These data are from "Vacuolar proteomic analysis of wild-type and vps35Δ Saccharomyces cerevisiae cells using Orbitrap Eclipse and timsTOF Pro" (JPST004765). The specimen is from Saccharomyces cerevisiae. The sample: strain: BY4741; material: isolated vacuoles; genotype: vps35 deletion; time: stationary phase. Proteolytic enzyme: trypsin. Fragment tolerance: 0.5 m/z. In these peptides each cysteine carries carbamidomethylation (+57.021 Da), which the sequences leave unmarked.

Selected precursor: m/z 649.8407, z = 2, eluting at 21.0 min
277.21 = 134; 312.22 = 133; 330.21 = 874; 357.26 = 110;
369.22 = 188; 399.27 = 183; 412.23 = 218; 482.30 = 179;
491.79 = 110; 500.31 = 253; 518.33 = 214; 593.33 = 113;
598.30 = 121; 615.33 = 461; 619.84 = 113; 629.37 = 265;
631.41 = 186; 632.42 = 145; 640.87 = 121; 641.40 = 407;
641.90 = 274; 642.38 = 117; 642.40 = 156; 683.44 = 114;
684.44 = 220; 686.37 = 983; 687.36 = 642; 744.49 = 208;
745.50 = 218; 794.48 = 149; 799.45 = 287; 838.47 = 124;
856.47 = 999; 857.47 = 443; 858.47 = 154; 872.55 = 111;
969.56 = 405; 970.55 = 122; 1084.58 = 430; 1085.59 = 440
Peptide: TIDLGIAQLSMH (99%)
Precursor mass error: -2.4 ppm | Matched intensity: 57% | Protein: Vacuolar aminopeptidase 1 (APE1, P14904) | Residues: 468-479 | Taxon: Saccharomyces cerevisiae
Annotation: 312.22 b3-H2O, 330.21 b3, 482.30 b5-H2O, 500.31 b5, 598.30 y5-NH3, 615.33 y5, 640.87 p-H2O++, 684.44 b7, 686.37 y6, 794.48 b8-H2O, 799.45 y7, 838.47 y8-H2O, 856.47 y8, 857.47 y8 isotope, 969.56 y9, 970.55 y9 isotope, 1084.58 y10